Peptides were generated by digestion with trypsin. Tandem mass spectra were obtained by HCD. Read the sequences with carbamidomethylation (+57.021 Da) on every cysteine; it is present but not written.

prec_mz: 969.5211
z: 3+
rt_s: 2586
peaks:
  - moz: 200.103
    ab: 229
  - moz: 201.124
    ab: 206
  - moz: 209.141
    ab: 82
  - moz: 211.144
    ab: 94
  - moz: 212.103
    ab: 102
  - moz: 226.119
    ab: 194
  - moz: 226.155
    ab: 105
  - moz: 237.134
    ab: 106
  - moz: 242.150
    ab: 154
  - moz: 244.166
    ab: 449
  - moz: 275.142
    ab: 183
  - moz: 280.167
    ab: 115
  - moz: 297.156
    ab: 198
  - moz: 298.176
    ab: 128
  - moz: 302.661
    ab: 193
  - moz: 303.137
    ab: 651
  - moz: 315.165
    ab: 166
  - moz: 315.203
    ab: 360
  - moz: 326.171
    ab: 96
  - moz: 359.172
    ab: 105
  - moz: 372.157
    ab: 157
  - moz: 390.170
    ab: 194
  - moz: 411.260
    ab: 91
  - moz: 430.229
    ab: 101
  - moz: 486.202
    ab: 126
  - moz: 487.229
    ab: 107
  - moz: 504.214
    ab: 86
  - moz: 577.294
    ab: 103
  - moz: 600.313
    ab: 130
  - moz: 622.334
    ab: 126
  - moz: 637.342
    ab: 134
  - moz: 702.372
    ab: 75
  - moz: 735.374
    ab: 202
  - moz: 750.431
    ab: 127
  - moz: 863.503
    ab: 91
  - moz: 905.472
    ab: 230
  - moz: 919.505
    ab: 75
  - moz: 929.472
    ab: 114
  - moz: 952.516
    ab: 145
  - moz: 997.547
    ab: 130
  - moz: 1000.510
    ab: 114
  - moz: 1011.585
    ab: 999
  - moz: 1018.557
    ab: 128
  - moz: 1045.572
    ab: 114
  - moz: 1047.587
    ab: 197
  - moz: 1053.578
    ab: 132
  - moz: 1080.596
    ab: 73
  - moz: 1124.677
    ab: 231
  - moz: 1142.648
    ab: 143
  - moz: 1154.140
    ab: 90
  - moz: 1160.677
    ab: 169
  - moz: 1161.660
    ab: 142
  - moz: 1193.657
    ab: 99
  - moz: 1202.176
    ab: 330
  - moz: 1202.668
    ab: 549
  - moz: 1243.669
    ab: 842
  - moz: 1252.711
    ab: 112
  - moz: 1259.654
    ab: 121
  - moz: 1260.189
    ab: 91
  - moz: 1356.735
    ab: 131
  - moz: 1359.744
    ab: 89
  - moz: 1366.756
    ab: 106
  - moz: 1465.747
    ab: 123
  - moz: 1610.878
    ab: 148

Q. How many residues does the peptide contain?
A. Length: 27 residues.

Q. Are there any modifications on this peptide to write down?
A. Yes, it bears acetylation on the N-terminus and oxidation on M1.

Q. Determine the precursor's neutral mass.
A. Neutral mass: 2905.541 Da; formula: (m/z − 1.00728) × 3.

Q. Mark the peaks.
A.
* 201.124 = int. IS
* 211.144 = int. IP
* 212.103 = int. NP
* 226.119 = int. PQ
* 226.155 = y2-H2O
* 242.150 = int. QL
* 244.166 = y2
* 275.142 = a2
* 297.156 = int. ISN-H2O
* 298.176 = y3-NH3
* 303.137 = b2
* 315.165 = int. ISN
* 315.203 = y3
* 326.171 = b3-CH4SO
* 372.157 = b3-H2O
* 390.170 = b3
* 411.260 = int. PSLL
* 430.229 = y4
* 486.202 = b4-H2O
* 504.214 = b4
* 577.294 = y5
* 622.334 = y12++
* 735.374 = y7
* 905.472 = y9
* 1018.557 = y10
* 1053.578 = y20++
* 1193.657 = y23-NH3++
* 1202.176 = y23++
* 1202.668 = y23++ M+1
* 1243.669 = y12

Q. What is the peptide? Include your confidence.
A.
1) [Acetyl]-M[Oxidation]ISNPSLLLNSGHKIPQLGLGTFDAPK 99%